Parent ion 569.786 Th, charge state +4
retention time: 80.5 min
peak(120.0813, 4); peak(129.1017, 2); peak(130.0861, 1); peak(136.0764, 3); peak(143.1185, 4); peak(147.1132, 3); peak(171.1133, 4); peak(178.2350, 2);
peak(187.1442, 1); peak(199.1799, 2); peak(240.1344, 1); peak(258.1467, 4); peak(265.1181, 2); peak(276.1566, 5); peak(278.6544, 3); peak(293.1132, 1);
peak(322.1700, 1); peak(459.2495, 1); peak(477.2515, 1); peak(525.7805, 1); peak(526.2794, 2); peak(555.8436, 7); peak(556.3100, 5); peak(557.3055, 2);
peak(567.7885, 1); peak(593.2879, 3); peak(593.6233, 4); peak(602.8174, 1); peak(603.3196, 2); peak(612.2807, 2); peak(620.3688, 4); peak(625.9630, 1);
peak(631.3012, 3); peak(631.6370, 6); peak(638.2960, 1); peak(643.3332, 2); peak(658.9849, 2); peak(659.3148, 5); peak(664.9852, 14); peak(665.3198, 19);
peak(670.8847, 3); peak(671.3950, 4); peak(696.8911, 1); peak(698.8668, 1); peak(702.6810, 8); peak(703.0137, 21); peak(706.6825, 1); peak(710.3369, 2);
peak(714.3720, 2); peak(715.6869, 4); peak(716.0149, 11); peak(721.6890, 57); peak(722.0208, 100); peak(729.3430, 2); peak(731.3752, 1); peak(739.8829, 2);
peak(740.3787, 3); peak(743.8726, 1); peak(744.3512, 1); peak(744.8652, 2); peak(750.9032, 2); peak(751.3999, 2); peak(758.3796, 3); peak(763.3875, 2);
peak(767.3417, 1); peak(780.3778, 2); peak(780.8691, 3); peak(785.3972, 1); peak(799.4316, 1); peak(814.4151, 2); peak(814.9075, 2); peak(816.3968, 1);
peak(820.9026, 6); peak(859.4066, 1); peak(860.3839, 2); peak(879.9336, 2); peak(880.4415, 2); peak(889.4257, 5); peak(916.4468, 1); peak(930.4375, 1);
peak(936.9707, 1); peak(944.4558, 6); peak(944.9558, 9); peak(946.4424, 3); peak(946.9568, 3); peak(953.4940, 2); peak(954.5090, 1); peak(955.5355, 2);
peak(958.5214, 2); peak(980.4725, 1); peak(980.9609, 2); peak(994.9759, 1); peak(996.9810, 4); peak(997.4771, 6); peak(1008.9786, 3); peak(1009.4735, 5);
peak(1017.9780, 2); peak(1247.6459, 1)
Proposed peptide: IGITNHDEYSLVRELMEEK, low; alternatively IGITNHDEYSLVREIMEEK, low
The sequence fits with Ile and with Leu.
Neutral mass: 2275.115 Da
Fragment annotation (best match):
722.02  y18^3 iso1
721.69  y18^3
665.32  y16^3 iso1
664.99  y16^3
702.68  y17^3
820.90  y13^2
631.64  y15^3 iso1
997.48  y16^2 iso1
889.43  y14^2
276.16  y2
593.62  y14^3 iso1
143.12  a2
996.98  y16^2
258.15  y2-H2O
171.11  b2
136.08  immonium Y
946.44  y15^2
147.11  y1
631.30  y15^3
593.29  y14^3
763.39  y12^2
129.10  y1-H2O
814.42  b14^2
698.87  y11^2
130.09  y1-NH3
916.45  y7-H2O

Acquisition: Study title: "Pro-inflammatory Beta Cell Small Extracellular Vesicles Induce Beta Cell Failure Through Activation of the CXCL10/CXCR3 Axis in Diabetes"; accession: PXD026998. Organism of origin: Mus musculus. Digestion was done with trypsin. The measurements used Orbitrap Fusion Lumos as the mass spectrometer and HCD for fragmentation.